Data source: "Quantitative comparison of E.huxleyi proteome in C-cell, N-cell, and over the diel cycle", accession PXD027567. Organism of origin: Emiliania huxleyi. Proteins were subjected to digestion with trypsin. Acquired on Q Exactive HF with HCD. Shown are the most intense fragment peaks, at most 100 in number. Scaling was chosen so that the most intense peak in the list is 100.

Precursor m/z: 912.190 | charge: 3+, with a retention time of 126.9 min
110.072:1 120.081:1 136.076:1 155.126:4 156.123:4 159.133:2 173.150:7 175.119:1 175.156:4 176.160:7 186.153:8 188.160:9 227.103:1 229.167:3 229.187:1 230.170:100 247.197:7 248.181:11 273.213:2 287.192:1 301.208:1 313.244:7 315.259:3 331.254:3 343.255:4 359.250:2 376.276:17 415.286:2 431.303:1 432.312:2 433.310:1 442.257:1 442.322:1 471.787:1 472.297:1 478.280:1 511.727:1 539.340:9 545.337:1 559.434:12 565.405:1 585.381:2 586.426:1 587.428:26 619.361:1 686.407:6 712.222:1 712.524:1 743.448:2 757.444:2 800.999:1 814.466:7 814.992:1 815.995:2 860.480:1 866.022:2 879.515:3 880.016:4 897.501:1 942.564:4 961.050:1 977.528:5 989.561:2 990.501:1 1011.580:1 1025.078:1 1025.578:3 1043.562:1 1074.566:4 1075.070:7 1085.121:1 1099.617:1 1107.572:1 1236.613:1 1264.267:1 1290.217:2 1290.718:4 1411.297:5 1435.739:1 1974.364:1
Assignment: [+229.1629]-K[+229.1629]PEEVTK[+229.1629]EEYGAFYK[+229.1629]
Confidence: 0.99
Calculated monoisotopic mass: 2733.5401 Da; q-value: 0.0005; Measured neutral mass: 2733.548 Da
Annotation: imm F (120.081), imm Y (136.076), cleaved tag (230.170), y1-NH3 (359.250), y1 (376.276), b4 2+ (471.787), y2 (539.340), a1 (559.434), b1 (587.428), y3 (686.407), y4 (757.444), y5 (814.466), b8 2+ (814.992), b9 2+ (879.515), b9 2+ iso1 (880.016), b4 (942.564), b10 2+ (961.050), y6 (977.528), b11 2+ (989.561), b12 2+ (1025.078), y14 2+ (1074.566), y14 2+ iso1 (1075.070)